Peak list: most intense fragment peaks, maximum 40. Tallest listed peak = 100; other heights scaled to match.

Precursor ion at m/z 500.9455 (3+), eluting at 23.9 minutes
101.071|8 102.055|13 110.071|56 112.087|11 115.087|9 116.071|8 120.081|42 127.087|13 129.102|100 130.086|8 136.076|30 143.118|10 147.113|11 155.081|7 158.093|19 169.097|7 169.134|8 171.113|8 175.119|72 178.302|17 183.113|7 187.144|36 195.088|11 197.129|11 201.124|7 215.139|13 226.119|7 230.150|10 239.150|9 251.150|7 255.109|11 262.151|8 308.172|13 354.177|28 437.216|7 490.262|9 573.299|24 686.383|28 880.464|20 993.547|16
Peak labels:
  102.055 E immonium
  110.071 H immonium
  112.087 R-NH3 immonium
  158.093 y1-NH3
  175.119 y1
  230.150 b2
  308.172 int. LGH
  490.262 y4
  573.299 y5-CH4SO
  686.383 y6-CH4SO
  880.464 y8-CH4SO
  993.547 b9-H2O
Proposed peptide: TKTLLGHLM(ox)SVER (confidence 0.90)
Modifications: oxidation on M9
Calculated mass: 1499.8130 Da
Precursor mass error: +1.1 ppm
Share of listed intensity explained: 40%
Backbone bonds with an ion: 3 of 12
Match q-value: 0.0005
Protein match: Laminin subunit alpha (O3P69_010835, A0AAW0TGI6)
Location: 242-254
Organism: Scylla paramamosain
Order not fixed by the main ion series: T1-K2, T3-M9, S10-E12

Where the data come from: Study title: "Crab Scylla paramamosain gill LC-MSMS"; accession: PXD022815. Origin (species): Scylla paramamosain. Gill proteins extracted with 8 M urea and sonication, cleaned up, separated by SDS-PAGE in five fractions, in-gel trypsin digestion, fractions pooled; C18 nanoLC with 194 min gradient on Orbitrap Fusion Lumos, DDA HCD; MaxQuant LFQ. The enzyme used for digestion was trypsin. Precursors were fragmented using HCD; instrument: Orbitrap Fusion Lumos.